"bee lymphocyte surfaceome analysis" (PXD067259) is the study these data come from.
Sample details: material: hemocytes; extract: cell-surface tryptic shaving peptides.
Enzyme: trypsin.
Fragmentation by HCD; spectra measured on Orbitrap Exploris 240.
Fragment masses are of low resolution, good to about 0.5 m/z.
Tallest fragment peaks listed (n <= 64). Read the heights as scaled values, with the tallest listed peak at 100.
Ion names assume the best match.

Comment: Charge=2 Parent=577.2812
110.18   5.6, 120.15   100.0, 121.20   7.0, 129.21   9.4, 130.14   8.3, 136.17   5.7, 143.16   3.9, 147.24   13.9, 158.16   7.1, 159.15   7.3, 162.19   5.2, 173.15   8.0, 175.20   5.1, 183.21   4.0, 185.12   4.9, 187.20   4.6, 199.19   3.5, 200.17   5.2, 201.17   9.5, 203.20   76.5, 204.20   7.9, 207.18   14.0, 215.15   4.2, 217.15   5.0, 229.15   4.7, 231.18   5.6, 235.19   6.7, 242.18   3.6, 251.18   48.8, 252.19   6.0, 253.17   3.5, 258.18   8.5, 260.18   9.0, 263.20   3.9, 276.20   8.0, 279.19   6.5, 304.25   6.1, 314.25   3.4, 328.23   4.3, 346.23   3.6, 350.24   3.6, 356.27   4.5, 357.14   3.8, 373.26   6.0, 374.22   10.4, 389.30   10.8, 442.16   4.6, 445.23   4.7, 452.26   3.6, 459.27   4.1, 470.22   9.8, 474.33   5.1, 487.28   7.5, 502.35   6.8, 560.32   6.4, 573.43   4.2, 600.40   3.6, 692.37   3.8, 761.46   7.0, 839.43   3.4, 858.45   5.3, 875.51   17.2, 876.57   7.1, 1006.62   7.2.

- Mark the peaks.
  147.24	y1
276.20	y2
389.30	y3
502.35	y4
761.46	y7
875.51	y8
1006.62	y9
279.19	b2
129.21	y1-H2O
258.18	y2-H2O
600.40	y5-NH3
858.45	y8-NH3
251.18	a2
876.57	y8 iso1

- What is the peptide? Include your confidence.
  {"FMNGSDLIEK": "confident"}